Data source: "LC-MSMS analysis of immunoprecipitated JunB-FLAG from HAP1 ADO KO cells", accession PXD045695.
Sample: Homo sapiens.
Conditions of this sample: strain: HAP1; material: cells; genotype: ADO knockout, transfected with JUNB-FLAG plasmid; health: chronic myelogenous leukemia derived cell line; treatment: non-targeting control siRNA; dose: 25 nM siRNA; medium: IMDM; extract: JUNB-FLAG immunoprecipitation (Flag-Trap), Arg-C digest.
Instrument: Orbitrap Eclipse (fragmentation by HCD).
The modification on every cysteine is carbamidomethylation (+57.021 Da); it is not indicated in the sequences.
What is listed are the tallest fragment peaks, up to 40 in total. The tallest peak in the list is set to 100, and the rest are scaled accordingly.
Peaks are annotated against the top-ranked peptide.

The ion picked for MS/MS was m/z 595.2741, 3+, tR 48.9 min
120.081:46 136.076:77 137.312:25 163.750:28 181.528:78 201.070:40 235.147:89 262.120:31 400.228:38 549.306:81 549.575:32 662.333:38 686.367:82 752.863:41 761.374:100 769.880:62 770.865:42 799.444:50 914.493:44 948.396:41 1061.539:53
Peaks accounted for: 761.374 is y13-17(2+); 686.367 is y6; 549.306 is y5; 769.880 is y13(2+); 1061.539 is y9; 799.444 is y7; 120.081 is immonium F; 914.493 is y8; 400.228 is y7(2+)
Match: MNSEFNFDLHTVSSR
Reliability: 90%
Monoisotopic mass: 1782.7995 Da; Matched intensity: 50%; Cleavages seen: 6 of 14; Organism: Homo sapiens; Stretches of unproven order: M1-N2, S3-N6, T11-R15